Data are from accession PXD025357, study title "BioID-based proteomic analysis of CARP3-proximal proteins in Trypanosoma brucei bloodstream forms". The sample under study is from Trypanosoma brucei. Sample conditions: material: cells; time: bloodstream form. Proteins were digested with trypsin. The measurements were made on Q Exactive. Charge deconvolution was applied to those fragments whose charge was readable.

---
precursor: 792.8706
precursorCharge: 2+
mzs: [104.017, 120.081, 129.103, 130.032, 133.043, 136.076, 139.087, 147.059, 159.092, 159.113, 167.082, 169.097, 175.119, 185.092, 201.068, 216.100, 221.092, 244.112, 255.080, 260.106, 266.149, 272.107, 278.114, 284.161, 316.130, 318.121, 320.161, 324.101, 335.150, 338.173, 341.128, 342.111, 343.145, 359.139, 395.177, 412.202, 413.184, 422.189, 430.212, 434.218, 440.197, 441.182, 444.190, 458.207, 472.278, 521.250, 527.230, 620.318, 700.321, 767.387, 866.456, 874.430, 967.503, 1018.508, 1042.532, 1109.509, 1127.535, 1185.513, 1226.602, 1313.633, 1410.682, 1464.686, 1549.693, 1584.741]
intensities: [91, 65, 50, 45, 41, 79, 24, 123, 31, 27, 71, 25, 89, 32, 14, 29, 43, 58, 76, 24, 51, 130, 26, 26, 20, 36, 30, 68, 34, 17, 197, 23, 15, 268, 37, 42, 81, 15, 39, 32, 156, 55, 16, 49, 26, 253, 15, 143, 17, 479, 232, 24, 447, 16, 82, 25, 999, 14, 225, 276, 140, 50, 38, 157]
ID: C(+71.04)PSVC(+57.02)TVFVSVC(+57.02)R 90%
Mods: propionamide on C1, carbamidomethylation on C5 and carbamidomethylation on C12
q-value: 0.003
Species: Trypanosoma brucei
Neutral mass: 1583.727 Da
Residues whose order the peaks leave open: none
Annotation: 120.081 (imm F), 133.043 (imm C(cam)), 147.059 (a(1)), 167.082 (int(PS-H2O)), 175.119 (y(1)), 185.092 (int(PS)), 244.112 (a(2)), 260.106 (int(VC(+57.02))), 266.149 (int(PSV-H2O)), 272.107 (b(2)), 284.161 (int(PSV)), 318.121 (y(2)-NH3), 335.150 (y(2)), 341.128 (b(3)-H2O), 359.139 (b(3)), 430.212 (a(4)), 434.218 (y(3)), 440.197 (b(4)-H2O), 444.190 (int(PSVC(+57.02))), 458.207 (b(4)), 521.250 (y(4)), 620.318 (y(5)), 767.387 (y(6)), 866.456 (y(7)), 967.503 (y(8)), 1127.535 (y(9)), 1226.602 (y(10)), 1313.633 (y(11)), 1410.682 (y(12)), 1584.741 (p)